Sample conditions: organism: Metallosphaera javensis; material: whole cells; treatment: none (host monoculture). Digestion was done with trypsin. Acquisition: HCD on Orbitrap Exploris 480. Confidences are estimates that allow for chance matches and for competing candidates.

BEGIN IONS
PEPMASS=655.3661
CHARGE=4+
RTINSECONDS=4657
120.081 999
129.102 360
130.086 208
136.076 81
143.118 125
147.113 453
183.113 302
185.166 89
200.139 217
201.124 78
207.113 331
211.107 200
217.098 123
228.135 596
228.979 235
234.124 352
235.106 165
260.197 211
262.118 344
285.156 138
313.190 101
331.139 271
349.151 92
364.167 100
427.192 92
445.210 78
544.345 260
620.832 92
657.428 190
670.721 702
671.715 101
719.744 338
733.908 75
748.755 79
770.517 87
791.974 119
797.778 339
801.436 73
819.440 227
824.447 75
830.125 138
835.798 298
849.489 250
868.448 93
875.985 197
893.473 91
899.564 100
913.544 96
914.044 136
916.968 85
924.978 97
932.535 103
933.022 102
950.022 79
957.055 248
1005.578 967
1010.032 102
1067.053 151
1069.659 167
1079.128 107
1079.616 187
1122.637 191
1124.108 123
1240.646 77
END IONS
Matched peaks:
mz,ion
120.081,F immonium
129.102,y1-H2O
130.086,y1-NH3
147.113,y1
200.139,a2
207.113,internal FS-CO
211.107,b2-NH3
217.098,internal FS-H2O
228.135,b2
234.124,internal NF-CO
235.106,internal FS
260.197,y2
262.118,internal NF
285.156,internal LGN
313.190,internal PSK
331.139,internal NFS-H2O
349.151,internal NFS
445.210,b4-NH3
544.345,y5
657.428,y6
670.721,y18+++
719.744,y19+++
748.755,y20+++
770.517,y7
797.778,y21+++
835.798,y22+++
849.489,y15++
899.564,y8
913.544,y16++
914.044,y16++ M+1
924.978,b16++
957.055,y17++
1005.578,y18++
1069.659,y10
1079.128,y19++
1122.637,y20++
What it could be:
- INFSFPSKEEIEKGIEILGNLIK	99%
Error: -0.5 ppm; Cleavages seen: 15 of 22; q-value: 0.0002; Order taken from the database: E9-K13, G14-I15, G19-L21